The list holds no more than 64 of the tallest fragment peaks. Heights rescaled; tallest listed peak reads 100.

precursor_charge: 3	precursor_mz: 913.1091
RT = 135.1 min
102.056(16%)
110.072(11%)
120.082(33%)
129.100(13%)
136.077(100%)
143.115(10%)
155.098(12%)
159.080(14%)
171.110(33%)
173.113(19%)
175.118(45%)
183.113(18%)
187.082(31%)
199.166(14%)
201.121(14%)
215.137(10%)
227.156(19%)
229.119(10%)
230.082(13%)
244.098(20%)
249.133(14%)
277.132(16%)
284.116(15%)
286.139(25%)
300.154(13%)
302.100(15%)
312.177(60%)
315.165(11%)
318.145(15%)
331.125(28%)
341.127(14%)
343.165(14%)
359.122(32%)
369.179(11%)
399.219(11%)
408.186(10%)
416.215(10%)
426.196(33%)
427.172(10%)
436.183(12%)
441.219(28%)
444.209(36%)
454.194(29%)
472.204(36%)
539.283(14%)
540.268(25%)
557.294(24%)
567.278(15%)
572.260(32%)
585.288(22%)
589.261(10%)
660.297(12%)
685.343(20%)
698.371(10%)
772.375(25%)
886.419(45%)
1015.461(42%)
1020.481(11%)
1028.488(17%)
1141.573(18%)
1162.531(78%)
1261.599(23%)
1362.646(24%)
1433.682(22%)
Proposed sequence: IGEGDLLTGGDLYATVFENSLMEHR
Estimated probability: 99%
Modified residues: none
Chemical formula: C119H185N31O41S
Intensity explained: 69%
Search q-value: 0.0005
Observed mass: 2736.305 Da
Explained peaks: immonium E = 102.056, immonium H = 110.072, immonium F = 120.082, immonium Y = 136.077, b2 = 171.110, y1 = 175.118, LT internal = 215.137, DL internal = 229.119, GDL internal = 286.139, b3 = 300.154, EGD internal = 302.100, y2 = 312.177, NSL internal = 315.165, ENS internal = 331.125, GEGD internal = 359.122, y3 = 441.219, a5 = 444.209, b5-H2O = 454.194, b5 = 472.204, a6 = 557.294, b6-H2O = 567.278, y4 = 572.260, b6 = 585.288, y5 = 685.343, b7 = 698.371, y6 = 772.375, y7 = 886.419, y8 = 1015.461, y18^2+ = 1020.481, b11 = 1028.488, b12 = 1141.573, y9 = 1162.531, y10 = 1261.599, y11 = 1362.646, y12 = 1433.682

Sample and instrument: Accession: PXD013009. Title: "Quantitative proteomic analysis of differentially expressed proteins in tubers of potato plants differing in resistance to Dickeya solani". Sample organism: Solanum tuberosum. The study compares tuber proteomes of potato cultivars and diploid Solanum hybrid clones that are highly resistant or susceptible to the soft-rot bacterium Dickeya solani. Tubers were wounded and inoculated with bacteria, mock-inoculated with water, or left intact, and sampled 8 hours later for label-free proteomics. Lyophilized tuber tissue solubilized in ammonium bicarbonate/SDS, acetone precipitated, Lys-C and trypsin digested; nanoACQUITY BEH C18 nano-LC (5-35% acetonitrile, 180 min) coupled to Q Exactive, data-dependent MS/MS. Conditions of this sample: material: tuber tissue. Digest: trypsin. Source instrument: Q Exactive.